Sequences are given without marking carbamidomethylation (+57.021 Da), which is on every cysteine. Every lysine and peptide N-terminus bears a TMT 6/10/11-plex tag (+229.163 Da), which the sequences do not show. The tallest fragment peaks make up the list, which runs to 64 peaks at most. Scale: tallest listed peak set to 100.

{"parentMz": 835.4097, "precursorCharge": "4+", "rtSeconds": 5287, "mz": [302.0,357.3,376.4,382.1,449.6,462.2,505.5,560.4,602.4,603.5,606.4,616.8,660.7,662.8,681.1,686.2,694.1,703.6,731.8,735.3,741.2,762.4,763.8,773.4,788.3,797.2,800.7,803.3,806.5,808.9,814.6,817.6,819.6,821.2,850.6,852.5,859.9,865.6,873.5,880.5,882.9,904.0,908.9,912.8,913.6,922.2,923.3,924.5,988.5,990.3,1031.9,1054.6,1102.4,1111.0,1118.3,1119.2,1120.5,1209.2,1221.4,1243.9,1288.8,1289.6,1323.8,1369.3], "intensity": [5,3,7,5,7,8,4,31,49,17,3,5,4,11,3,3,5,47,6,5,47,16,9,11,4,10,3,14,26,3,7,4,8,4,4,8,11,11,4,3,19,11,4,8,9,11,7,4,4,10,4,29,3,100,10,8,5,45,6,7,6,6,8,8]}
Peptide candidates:
#1 VGPYHN(deam)PQETYHYYQLPVCCPEK	fair, 70%
#2 VGPYHNPQ(deam)ETYHYYQLPVCCPEK	speculative, 15%
Protein: Transmembrane 9 superfamily member 1 (TM9SF1, O15321) | Position in protein: 49-71 | Organism: Homo sapiens | Measured neutral mass: 3337.610 Da
Fragment assignments (first sequence):
ion	m/z
y3	602.4
y4	762.4
y5	922.2
y7	1118.3
y13(3+)	662.8
b6(2+)	449.6
b13(2+)	908.9
b14(2+)	990.3
b15(2+)	1054.6
b15(3+)	703.6
b16(2+)	1111.0
b16(3+)	741.2
b17(3+)	773.4
b18(2+)	1209.2
b18(3+)	806.5
b19(3+)	859.9
b20(2+)	1369.3
y3+i	603.5
y5+i	923.3
y7+i	1119.2

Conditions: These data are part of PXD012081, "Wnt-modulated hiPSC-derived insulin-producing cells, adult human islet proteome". Taxonomy: Homo sapiens. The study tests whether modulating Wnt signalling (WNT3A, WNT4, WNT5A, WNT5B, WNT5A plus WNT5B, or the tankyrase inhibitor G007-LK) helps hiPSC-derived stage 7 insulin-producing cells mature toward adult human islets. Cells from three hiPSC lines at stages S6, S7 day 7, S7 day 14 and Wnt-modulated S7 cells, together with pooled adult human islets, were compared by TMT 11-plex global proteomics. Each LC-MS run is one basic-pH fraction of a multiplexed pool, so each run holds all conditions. The sample: run type: fraction series; material: hiPSC-derived pancreatic endocrine cells and adult pancreatic islets (mixed in TMT pool); extract: basic pH reversed-phase peptide fraction. The protein sample was treated with trypsin for digestion. Mass spectrometer Orbitrap Fusion, fragmentation CID. Low-resolution MS/MS; allow 0.5 m/z on fragment masses.